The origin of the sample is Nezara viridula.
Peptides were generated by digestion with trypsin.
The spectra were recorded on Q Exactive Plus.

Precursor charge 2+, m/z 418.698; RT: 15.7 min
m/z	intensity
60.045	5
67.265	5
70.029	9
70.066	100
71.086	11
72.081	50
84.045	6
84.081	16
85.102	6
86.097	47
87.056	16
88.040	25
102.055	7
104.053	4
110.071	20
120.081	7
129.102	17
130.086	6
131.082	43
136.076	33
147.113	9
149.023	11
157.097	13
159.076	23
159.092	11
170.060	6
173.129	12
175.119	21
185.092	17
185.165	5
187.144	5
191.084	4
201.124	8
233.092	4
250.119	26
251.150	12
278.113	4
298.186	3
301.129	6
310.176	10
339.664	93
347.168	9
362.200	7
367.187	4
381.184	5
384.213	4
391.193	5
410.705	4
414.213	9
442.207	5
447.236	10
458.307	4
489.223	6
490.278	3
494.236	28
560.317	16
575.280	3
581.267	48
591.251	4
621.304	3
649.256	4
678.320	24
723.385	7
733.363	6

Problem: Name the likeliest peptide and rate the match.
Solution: SAPSFGDR
Chance of being right: 0.95
Other candidates: -

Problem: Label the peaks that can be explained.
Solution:
  175.12 y1+
  347.17 y3+
  494.24 y4+
  581.27 y5+
  678.32 y6+
  339.66 y6++
  159.08 b2+
  60.05 a1+
  131.08 a2+
  157.10 int(PS-CO)
  185.09 int(PS)
  70.07 Imm-P
  88.04 Imm-D
  120.08 Imm-F

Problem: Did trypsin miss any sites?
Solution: The peptide contains none.

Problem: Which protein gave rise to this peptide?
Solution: Delta-aminolevulinic acid dehydratase (NEZAVI_LOCUS11759, A0A9P0MTT7), residues 218 to 225.

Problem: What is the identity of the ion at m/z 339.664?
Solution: The peak at m/z 339.664 is the ion y6++, which here means the last 6 residues (PSFGDR), charge 2+.

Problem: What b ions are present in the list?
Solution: b2.